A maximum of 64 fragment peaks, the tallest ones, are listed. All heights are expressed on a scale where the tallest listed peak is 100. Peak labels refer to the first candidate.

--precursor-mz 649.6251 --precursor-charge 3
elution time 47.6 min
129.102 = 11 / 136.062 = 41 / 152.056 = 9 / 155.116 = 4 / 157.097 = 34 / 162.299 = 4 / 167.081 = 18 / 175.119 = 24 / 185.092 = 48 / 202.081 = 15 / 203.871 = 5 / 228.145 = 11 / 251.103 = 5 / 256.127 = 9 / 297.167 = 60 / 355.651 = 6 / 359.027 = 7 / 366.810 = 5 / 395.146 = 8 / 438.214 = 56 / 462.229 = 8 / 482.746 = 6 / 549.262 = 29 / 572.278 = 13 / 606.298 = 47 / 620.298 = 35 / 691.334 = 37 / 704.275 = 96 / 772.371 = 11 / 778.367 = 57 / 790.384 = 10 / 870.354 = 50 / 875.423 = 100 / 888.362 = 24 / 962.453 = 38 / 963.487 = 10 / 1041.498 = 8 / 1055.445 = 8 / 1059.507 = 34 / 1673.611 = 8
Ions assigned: y1 +R 175.119, y4 +ASE 462.229, y5 +S 549.262, y6 +A 620.298, y7 +A 691.334, y8 +S 778.367, y9 +P 875.423, y9^2 438.214, y10 +S 962.453, y11 +P 1059.507, b2 +RA 228.145, b3 +S(ph) 395.146, b6 +PPD 704.275, b8 +PS 888.362, y11-18 1041.498, b3-98 297.167, b6-98 606.298, b8-98 790.384, b8-18 870.354, internal-PS-28 157.097, internal-PS-18 167.081, internal-PS 185.092, internal-PSA 256.127
Peptide: RAS(ph)PPDPSPSPSAASASER, probability 0.99
Theoretical neutral mass: 1945.8531 Da; Precursor error: +0.2 ppm; Intensity explained: 83%; Bonds covered: 12 of 18; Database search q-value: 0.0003; Protein: Little elongation complex subunit 1 (ICE1, Q9Y2F5); Position in protein: 1690-1708; Protein's organism: Homo sapiens; Neutral mass: 1945.853 Da

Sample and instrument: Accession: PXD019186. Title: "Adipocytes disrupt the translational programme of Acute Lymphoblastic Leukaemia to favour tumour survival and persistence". Species: Homo sapiens. The study asks how bone marrow adipocytes change the signalling of acute lymphoblastic leukaemia cells. Nalm-6 cells were co-cultured with 3T3-L1 adipocytes or pre-adipocytes for 24 or 72 h, then profiled by label-free phosphoproteomics. There were two biological replicates per condition, each injected twice. Conditions of this sample: strain: Nalm-6; material: leukaemia cells isolated from co-culture; health: acute lymphoblastic leukaemia; medium: RPMI 1640 with 10% FBS; extract: phosphopeptides (TiO2 enrichment). Proteolysis was carried out with trypsin. MS/MS acquired on Q Exactive.